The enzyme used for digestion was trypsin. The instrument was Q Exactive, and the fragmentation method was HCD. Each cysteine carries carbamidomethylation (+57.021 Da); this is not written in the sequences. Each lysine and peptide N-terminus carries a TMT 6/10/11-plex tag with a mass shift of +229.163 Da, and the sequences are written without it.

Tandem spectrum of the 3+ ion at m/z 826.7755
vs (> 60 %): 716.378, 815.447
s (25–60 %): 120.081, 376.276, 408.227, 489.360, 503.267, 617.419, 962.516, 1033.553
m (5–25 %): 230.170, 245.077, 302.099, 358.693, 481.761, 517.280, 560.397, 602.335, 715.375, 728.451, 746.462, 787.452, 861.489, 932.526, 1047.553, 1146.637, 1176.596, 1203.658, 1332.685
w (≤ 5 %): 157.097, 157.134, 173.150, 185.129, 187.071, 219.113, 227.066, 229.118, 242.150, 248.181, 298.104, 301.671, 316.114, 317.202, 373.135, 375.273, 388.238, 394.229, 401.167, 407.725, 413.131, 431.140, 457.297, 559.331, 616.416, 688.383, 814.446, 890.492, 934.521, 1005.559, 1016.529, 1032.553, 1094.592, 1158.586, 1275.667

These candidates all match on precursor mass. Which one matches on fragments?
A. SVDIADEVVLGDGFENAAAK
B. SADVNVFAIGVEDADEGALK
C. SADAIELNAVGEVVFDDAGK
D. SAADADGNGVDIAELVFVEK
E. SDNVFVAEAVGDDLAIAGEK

Final answer: B, SADVNVFAIGVEDADEGALK. How many b and y ions does each candidate match? 2 for A, 21 for B, 4 for C, 3 for D and 4 for E.

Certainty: 0.99
Assigned peaks:
- 716.378: b5
- 815.447: b6
- 376.276: y1
- 1033.553: b8
- 489.360: y2
- 120.081: imm(F)
- 617.419: y4
- 503.267: b3
- 962.516: b7
- 230.170: whole tag
- 602.335: b4
- 746.462: y5
- 861.489: y6
- 560.397: y3
- 787.452: a6
- 1047.553: y8
- 932.526: y7
- 1176.596: y9
- 1332.685: y11
- 1146.637: b9
- 728.451: y5-H2O
- 1203.658: b10
- 245.077: internal ED
- 302.099: internal DAD
- 157.097: internal GV
- 934.521: a7
- 688.383: a5
- 187.071: internal AD
- 298.104: internal EDA-H2O
- 219.113: internal FA
- 1158.586: y9-H2O
- 431.140: internal EDAD
- 1005.559: a8
- 242.150: internal AIG
- 317.202: b1
- 227.066: internal ED-H2O
- 229.118: internal VE
- 401.167: internal GVED
- 388.238: b2
- 373.135: internal ADEG
- 1016.529: b8-NH3
- 316.114: internal EDA
- 1275.667: y10
- 185.129: internal AI
- 157.134: internal AI-CO